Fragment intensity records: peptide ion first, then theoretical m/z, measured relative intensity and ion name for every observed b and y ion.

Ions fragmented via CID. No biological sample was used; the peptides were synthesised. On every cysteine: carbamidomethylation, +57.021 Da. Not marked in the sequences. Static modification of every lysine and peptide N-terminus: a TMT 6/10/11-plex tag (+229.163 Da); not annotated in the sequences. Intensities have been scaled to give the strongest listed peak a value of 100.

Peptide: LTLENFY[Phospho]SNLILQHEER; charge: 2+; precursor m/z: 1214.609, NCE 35
> 811.406 100 = y6
> 1151.617 97 = y9
> 686.429 58 = b4
> 1617.813 50 = b11
> 947.540 41 = b6
> 924.490 40 = y7
> 800.472 36 = b5
> 1504.729 34 = b10
> 570.263 33 = y4
> 1742.790 32 = y13
> 698.322 29 = y5
> 1190.570 28 = b7
> 1043.486 27 = y16^2
> 1037.574 26 = y8
> 1127.553 26 = b16^2
> 557.386 25 = b3
> 1391.645 23 = b9
> 1238.649 22 = y10
> 444.302 20 = b2
> 1481.678 18 = y11
> 1730.897 18 = b12
> 1628.747 17 = y12
> 936.420 15 = y14^2
> 1858.955 15 = b13
> 343.254 13 = b1
> 998.511 10 = b14^2
> 1063.032 10 = b15^2
> 576.312 8 = y9^2
> 871.898 8 = y13^2
> 1277.602 8 = b8
> 433.204 7 = y3
> 1984.916 7 = y15
> 814.877 6 = y12^2
> 992.962 6 = y15^2
> 619.828 4 = y10^2
> 1871.832 4 = y14
> 1996.014 3 = b14
> 741.343 2 = y11^2

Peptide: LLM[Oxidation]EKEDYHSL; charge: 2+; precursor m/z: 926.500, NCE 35
> 860.953 100 = b10^2
> 817.437 95 = b9^2
> 667.375 75 = b7^2
> 1333.744 41 = b7
> 343.254 18 = b1
> 519.256 16 = y4
> 1120.584 16 = y7
> 732.416 15 = b4
> 748.907 15 = b8^2
> 763.326 13 = y6
> 634.283 10 = y5
> 1496.807 10 = b8
> 456.338 8 = b2
> 755.376 8 = y10^2
> 356.193 7 = y3
> 1218.717 7 = b6
> 1249.626 7 = y8
> 1509.746 7 = y10
> 609.862 5 = b6^2
> 1396.662 5 = y9
> 1633.866 5 = b9
> 603.374 3 = b3
> 1089.674 3 = b5
> 698.834 2 = y9^2

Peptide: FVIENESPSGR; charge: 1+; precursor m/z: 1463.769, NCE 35
> 1048.551 100 = b7
> 961.519 86 = b6
> 746.343 64 = y7
> 1289.657 48 = b10
> 718.434 43 = b4
> 503.257 40 = y5
> 832.477 38 = b5
> 589.391 29 = b3
> 476.307 26 = b2
> 1232.636 17 = b9
> 1087.538 8 = y10
> 875.385 6 = y8
> 988.469 6 = y9
> 632.300 4 = y6
> 1145.604 4 = b8
> 416.225 3 = y4